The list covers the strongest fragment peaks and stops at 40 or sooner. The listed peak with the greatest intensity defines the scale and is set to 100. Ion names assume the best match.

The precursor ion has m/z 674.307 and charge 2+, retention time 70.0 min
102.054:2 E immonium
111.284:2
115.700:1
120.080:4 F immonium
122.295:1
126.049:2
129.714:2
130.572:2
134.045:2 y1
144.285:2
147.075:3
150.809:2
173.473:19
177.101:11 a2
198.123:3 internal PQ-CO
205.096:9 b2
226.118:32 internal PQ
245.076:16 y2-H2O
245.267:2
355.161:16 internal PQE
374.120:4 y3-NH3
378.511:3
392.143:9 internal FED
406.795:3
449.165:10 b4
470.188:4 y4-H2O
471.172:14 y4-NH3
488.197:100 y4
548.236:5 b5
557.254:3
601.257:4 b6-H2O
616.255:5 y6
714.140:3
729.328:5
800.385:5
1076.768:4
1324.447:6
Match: GFEDVAIGAPQED (confidence 99%)
PTMs: none
Chemical formula: C58H86N14O23
Monoisotopic mass: 1346.5990 Da
Share of listed intensity explained: 78%
Backbone bonds with an ion: 6 of 12
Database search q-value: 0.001
Protein: Integrin alpha-4 (ITGA4, P13612)
Species: Homo sapiens
Observed mass: 1346.599 Da

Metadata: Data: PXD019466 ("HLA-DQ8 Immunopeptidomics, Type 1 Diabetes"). The sample originates from Homo sapiens. Sample details: material: B lymphoblastoid cells (EBV-transformed), HLA-DQ8 immunopurified peptides; extract: anti-HLA-DQ immunoaffinity, acid elution. The workflow contained no protease digestion step. Run on Orbitrap Fusion.